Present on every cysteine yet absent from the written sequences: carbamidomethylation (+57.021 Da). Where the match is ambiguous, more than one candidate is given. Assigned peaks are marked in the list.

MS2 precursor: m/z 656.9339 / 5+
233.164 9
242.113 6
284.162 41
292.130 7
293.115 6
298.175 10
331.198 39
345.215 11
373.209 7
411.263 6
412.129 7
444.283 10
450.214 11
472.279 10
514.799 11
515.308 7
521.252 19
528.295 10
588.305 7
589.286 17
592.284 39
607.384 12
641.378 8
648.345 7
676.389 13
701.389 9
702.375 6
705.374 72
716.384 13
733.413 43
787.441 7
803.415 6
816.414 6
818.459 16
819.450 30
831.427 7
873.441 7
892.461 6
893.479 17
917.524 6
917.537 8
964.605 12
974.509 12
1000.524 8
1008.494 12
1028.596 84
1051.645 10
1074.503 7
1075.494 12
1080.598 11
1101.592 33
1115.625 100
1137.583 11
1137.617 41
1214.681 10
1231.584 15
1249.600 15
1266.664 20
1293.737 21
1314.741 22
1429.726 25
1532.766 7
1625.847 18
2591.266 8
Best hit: none found
Observed mass: 3279.633 Da

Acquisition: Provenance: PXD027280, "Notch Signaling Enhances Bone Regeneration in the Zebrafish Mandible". The sample was prepared from Danio rerio. Conditions of this sample: material: regenerating mandible tissue. Digestion protease: trypsin. The measurements were made on Q Exactive HF. Note that fragments of known charge are reported as if singly charged.